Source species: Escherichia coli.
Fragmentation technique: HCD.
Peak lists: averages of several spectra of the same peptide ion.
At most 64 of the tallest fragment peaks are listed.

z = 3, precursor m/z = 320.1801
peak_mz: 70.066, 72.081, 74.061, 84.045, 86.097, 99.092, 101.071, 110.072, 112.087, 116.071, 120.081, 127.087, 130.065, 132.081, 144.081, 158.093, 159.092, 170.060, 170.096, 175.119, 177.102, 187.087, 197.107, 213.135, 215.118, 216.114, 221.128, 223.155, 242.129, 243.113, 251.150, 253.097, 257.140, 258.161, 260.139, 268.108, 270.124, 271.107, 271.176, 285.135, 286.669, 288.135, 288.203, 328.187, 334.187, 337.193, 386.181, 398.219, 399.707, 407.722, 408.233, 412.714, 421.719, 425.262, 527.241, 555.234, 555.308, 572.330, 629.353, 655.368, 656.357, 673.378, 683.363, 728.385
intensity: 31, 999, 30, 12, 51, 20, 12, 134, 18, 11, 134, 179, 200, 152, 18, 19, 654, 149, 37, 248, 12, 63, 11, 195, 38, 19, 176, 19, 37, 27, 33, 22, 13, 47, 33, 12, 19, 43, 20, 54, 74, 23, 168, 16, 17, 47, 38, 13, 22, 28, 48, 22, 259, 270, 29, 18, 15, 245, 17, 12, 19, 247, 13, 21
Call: VWTFHLR [very strong, 99%]
PTMs: none
Calculated monoisotopic mass: 957.5185 Da
Intensity explained: 74%
Organism: Escherichia coli
Stretches of unproven order: V1-W2
Assigned peaks: imm(V) (72.08), imm(T) (74.06), imm(L/I) (86.10), imm(H) (110.07), imm(R-NH3) (112.09), imm(F) (120.08), y1-NH3 (158.09), imm(W) (159.09), y1 (175.12), y3++ (213.14), int HL-CO (223.16), int HL (251.15), int FH-CO (257.14), a2 (258.16), int WT-CO (260.14), int WT-H2O (270.12), y2-NH3 (271.18), int FH (285.14), y4++ (286.67), int WT (288.14), y2 (288.20), y5-H2O++ (328.19), y5++ (337.19), int TFH (386.18), int FHL (398.22), y3-NH3 (408.23), y6-NH3++ (421.72), y3 (425.26), y4-NH3 (555.31), y4 (572.33), y5-H2O (655.37), y5-NH3 (656.36), y5 (673.38)